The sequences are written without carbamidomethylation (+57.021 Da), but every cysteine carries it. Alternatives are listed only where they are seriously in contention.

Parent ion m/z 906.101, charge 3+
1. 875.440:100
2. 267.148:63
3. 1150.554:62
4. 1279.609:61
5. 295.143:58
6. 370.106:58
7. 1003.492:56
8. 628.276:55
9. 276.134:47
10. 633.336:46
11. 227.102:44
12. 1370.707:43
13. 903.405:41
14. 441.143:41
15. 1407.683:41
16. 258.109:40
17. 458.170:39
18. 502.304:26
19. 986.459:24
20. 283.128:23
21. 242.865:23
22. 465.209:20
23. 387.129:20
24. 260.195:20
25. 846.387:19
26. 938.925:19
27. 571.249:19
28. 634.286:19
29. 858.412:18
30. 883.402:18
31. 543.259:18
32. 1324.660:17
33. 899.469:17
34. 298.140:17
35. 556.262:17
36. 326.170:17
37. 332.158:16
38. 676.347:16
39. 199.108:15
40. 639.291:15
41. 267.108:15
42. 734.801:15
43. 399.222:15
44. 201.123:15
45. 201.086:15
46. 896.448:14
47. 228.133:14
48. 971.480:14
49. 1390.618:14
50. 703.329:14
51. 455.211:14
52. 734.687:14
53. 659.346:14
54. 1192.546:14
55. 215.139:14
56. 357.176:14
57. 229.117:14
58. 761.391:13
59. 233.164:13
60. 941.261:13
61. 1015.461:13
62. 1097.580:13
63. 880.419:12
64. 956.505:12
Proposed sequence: FFSTPEVETTAVQEFQNQMNQLK
Confidence: fairly high, 90%
Not ruled out: nothing close
Theoretical neutral mass: 2715.2850 Da; Intensity explained: 42%; Protein: Torsin-1A-interacting protein 1 (TOR1AIP1, Q5JTV8); Location: 354-376
Assigned peaks:
875.440,y7
267.148,a2
1150.554,y9
1279.609,y10
295.143,b2
1003.492,y8
633.336,y5
1407.683,y11
502.304,y4
986.459,y8-NH3
465.209,b4-H2O
260.195,y2
858.412,y7-NH3
556.262,int PEVET
326.170,int PEV
1390.618,y11-NH3
455.211,int PEVE
1192.546,b11-H2O
357.176,int VQE
761.391,y6

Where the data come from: The sample was sourced from Homo sapiens. The sample: run type: fraction series; material: primary fibroblasts, quiescent; genotype: mixed 1:1: Atg5 knockout and wild type with vector; method: SILAC 13C6 Arg/Lys heavy (wild type) vs light (Atg5-/-), high-pH fractionation, Q Exactive; silac mix: heavy wild type plus vector, light Atg5-/-; fraction: fraction 6. Frag. method: HCD.